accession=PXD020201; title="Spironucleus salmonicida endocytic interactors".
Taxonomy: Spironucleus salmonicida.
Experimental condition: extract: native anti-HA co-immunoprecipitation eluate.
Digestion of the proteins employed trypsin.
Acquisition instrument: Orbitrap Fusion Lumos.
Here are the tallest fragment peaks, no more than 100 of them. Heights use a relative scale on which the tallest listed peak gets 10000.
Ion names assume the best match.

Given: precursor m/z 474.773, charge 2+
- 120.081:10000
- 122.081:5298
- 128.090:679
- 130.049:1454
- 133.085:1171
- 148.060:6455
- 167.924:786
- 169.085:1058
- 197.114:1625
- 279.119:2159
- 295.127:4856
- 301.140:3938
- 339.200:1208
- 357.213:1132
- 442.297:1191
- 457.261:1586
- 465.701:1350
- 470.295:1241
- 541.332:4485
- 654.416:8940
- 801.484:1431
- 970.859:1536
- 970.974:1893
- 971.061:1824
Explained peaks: immonium F at 120.081; y1-H2O at 130.049; y1 at 148.060; y2 at 295.127; b3-H2O at 339.200; b3 at 357.213; b4 at 470.295; b5 at 541.332; b6 at 654.416; b7 at 801.484
Top hit: KEVIALFE
Reliability: 99%
Modified residues: none
Formula: C45H73N9O13
Bonds covered: 5 of 7
Species: Spironucleus salmonicida
Measured neutral mass: 947.531 Da